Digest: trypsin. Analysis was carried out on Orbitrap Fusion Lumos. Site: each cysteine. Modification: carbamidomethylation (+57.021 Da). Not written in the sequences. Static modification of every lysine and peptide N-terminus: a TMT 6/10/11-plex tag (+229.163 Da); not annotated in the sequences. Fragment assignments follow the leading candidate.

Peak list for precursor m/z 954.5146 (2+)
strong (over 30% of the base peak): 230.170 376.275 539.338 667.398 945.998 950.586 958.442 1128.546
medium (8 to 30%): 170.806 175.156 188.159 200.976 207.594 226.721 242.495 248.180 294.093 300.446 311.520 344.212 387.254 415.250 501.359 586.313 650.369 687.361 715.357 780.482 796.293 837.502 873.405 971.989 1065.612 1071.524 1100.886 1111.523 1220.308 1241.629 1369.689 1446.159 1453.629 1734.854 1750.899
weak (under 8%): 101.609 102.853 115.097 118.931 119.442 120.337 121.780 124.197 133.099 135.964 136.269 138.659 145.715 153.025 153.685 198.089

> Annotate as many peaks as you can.
y(1) +K at 376.275, y(2) +Y at 539.338, y(3) +Q at 667.398, y(4) +I at 780.482, y(5) +G at 837.502, y(6) +L at 950.586, y(7) +D at 1065.612, b(1) +N at 344.212, b(2) +A at 415.250, b(4) +GN at 586.313, b(5) +E at 715.357, b(7) +QD at 958.442, b(8) +L at 1071.524, b(9) +G at 1128.546, b(10) +I at 1241.629, b(11) +Q at 1369.689, y(3)-17 at 650.369, b(9)-17 at 1111.523, a(2) at 387.254, a(5) at 687.361, precursor-17^2 at 945.998, tag ion at 230.170

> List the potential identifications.
  NAGNEQDLGIQYK 99%

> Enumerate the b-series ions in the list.
b1, b2, b4, b5, b7, b8, b9, b10 and b11.

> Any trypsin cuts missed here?
The peptide contains none.

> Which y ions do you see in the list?
y1, y2, y3, y4, y5, y6 and y7.